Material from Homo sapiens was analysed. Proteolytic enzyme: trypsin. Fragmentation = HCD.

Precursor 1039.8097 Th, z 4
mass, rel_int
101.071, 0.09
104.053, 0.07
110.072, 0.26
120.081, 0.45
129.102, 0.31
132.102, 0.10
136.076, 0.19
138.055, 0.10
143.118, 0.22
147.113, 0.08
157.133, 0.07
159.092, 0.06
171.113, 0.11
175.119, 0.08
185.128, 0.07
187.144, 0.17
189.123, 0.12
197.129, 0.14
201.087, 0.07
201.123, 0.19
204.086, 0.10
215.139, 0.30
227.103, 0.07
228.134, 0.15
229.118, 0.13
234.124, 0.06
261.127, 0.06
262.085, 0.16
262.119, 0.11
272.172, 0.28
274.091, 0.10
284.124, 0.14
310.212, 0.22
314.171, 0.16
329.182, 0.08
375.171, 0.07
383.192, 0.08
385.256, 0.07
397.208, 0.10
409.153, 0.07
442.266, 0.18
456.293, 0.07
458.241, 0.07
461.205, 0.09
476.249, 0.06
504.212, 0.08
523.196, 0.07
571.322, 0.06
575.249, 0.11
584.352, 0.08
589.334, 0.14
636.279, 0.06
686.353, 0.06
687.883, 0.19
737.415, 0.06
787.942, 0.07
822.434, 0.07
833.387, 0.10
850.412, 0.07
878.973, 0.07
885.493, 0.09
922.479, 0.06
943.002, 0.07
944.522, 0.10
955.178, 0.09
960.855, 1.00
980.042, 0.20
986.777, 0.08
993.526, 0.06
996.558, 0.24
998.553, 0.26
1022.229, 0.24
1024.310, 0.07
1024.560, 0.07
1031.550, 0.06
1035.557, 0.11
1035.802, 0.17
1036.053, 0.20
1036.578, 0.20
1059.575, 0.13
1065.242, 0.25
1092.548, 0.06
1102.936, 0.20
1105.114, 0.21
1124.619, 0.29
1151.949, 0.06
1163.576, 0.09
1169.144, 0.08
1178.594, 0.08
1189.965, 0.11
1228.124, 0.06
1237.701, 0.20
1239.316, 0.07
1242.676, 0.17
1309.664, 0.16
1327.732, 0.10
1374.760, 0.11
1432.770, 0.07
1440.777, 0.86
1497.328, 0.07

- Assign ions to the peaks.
  101.071 [immonium Q], 104.053 [immonium M], 110.072 [immonium H], 120.081 [immonium F], 143.118 [int GL-CO], 157.133 [int AL-CO], 171.113 [int GL], 175.119 [y1], 185.128 [int AL], 187.144 [a2], 197.129 [b2-H2O], 201.087 [int EA], 201.123 [int SL], 215.139 [b2], 227.103 [int PE], 228.134 [int LN], 234.124 [int NF-CO], 261.127 [int M(+15.99)L], 262.085 [int NM(+15.99)], 262.119 [int NF], 272.172 [y2], 284.124 [int PEG], 310.212 [b3-H2O], 314.171 [int LEA], 329.182 [int TLN], 375.171 [int NM(+15.99)L], 385.256 [y3], 397.208 [int LPEG], 409.153 [int FNM(+15.99)], 442.266 [b4], 456.293 [y4], 461.205 [int M(+15.99)LEA], 476.249 [int TLNF], 504.212 [int NM(+15.99)LE], 523.196 [int NFNM(+15.99)], 571.322 [b5-H2O], 584.352 [y5], 589.334 [b5], 686.353 [b6-NH3], 687.883 [y12++], 787.942 [y14++], 833.387 [b7-NH3], 850.412 [b7], 885.493 [y24+++], 944.522 [y17++], 960.855 [y26+++], 980.042 [y18++], 996.558 [y9], 998.553 [y27+++], 1022.229 [y28+++], 1035.557 [precursor-NH3++++], 1035.802 [precursor-NH3++++ isotope], 1036.053 [precursor-NH3++++ 2nd isotope], 1036.578 [y19++], 1065.242 [y29+++], 1092.548 [b9], 1102.936 [y30+++], 1105.114 [y20++], 1124.619 [y10], 1151.949 [y31+++], 1163.576 [b10], 1169.144 [y21++], 1189.965 [y32+++], 1237.701 [y11], 1242.676 [y22++], 1327.732 [y24++], 1374.760 [y12], 1440.777 [y26++], 1497.328 [y27++]

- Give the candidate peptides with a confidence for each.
  LTLNFNM(+15.99)LEALPEGLFQHLAALESLHLQGNQLQALPR
P(correct): 99%
Runners-up: none

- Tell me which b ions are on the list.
  b2, b4, b5, b7, b9 and b10.